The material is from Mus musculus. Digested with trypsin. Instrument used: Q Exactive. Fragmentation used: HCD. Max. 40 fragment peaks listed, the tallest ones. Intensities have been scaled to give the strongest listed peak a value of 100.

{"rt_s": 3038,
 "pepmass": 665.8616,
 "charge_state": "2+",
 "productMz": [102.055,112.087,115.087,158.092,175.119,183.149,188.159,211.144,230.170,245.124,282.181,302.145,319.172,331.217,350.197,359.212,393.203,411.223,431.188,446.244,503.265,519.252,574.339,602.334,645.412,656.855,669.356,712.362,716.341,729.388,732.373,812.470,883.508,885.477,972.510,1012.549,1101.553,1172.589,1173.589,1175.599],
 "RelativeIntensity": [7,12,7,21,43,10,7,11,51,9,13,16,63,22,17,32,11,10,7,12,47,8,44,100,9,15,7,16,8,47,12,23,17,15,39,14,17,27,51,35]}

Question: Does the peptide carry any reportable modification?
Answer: Yes. Modification(s): a TMT 6/10/11-plex tag on the N-terminus.

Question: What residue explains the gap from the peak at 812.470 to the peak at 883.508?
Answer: That is a gap of 71.038, so it matches alanine (A) (residue mass 71.037).

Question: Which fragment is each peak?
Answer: 175.119 is y1, 319.172 is y3, 519.252 is y5, 729.388 is y7, 885.477 is y9, 972.510 is y10, 359.212 is b1, 446.244 is b2, 503.265 is b3, 602.334 is b4, 812.470 is b6, 883.508 is b7, 1012.549 is b8, 158.092 is y1-NH3, 245.124 is y2-NH3, 302.145 is y3-NH3, 431.188 is y4-NH3, 712.362 is y7-NH3, 331.217 is a1, 574.339 is a4, 656.855 is parent-H2O^2, 183.149 is internal PL-CO, 211.144 is internal PL, 282.181 is internal PLA, 411.223 is internal PLAE, 102.055 is E immonium, 112.087 is R-NH3 immonium, 230.170 is tag ion

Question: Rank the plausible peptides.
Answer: (tmt)-ESGVPLAEGSR
Est. probability: 99%

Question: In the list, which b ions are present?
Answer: b1, b2, b3, b4, b6, b7 and b8.

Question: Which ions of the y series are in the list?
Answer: y1, y3, y5, y7, y9 and y10.